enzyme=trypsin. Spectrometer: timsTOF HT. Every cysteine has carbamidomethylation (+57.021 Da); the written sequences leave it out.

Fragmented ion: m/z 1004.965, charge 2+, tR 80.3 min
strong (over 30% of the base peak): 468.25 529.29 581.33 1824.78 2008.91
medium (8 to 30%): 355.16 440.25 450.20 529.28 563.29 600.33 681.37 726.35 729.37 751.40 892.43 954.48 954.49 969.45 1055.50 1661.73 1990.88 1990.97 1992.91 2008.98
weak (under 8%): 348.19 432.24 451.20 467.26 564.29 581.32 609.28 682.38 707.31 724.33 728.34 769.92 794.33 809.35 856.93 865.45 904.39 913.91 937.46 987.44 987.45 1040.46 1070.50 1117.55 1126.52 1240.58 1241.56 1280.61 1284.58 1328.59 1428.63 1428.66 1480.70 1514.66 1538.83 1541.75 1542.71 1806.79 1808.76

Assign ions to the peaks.
y4: 450.20
y5 +L: 563.29
y6 +Y: 726.35
y8 +GW: 969.45
y9 +T: 1070.50
y13: 1514.66
y14 +F: 1661.73
y15 +Y: 1824.78
b3 +AIY: 348.19
b6 +FDN: 724.33
b9 +SQT: 1040.46
y15-H2O: 1806.79
y15-NH3^2: 904.39
b6-NH3: 707.31
b7-NH3: 794.33
b12-H2O: 1428.63
b13-NH3: 1542.71
precursor: 2008.91

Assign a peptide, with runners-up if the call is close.
#1 AIYFDNSQTGWYLGMDK (high, 99%)

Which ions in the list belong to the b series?
b3, b6 and b9.

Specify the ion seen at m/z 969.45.
m/z 969.45 represents y8, namely the last 8 residues (GWYLGMDK), charge 1+.

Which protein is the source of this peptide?
Tail fiber protein (A0AB39AI84, Pseudomonas phage), residues 598 to 614.